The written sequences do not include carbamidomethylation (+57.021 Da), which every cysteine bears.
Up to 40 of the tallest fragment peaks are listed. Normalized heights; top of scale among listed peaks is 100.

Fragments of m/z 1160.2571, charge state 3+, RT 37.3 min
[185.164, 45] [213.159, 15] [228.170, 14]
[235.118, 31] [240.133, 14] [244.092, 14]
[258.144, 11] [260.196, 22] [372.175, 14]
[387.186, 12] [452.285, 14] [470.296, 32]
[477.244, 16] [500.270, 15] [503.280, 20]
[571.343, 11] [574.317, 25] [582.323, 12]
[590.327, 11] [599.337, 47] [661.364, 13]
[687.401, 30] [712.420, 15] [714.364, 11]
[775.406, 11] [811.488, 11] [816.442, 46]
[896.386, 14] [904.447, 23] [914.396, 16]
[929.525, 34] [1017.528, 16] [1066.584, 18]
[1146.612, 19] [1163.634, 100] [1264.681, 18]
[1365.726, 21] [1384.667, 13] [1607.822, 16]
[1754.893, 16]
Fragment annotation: 260.196 -> y2; 503.280 -> y4; 574.317 -> y5; 687.401 -> y6; 816.442 -> y7; 929.525 -> y8; 1066.584 -> y9; 1163.634 -> y10; 582.323 -> y10^2; 1264.681 -> y11; 1365.726 -> y12; 1607.822 -> y14; 1754.893 -> y15; 213.159 -> b2; 470.296 -> b4; 599.337 -> b5; 712.420 -> b6; 811.488 -> b7; 1146.612 -> y10-17; 452.285 -> b4-18; 185.164 -> a2; 571.343 -> a5; 228.170 -> VK internal; 235.118 -> PH internal; 240.133 -> KE-18 internal; 244.092 -> DQ internal; 258.144 -> KE internal; 372.175 -> EEI internal; 387.186 -> KEE internal; 477.244 -> PHIE internal; 500.270 -> KEEI internal; 590.327 -> PHIEL internal; 661.364 -> PHIELA internal
Ranking:
* IVKEEIVDQFDHATVFNQTTPHIELANELK (0.99)
Chemical formula: C156H244N40O50 | Mass error: -8.2 ppm | Matched intensity: 88% | Bonds covered: 17 of 29 | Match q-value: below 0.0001 | Protein: 6-carboxy-5,6,7,8-tetrahydropterin synthase (Fjoh_0596, A5FME1) | Position in protein: 64-93 | Order not fixed by the main ion series: I1-V2, K3-E4, D8-V15, N17-Q18, N27-E28, L29-K30

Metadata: The sample originates from Flavobacterium johnsoniae UW101. The sample: strain: UW101; material: soluble fraction; extract: SDS-PAGE gel bands, trypsin digest. Proteins were digested with trypsin. Instrument used: Orbitrap Fusion Lumos.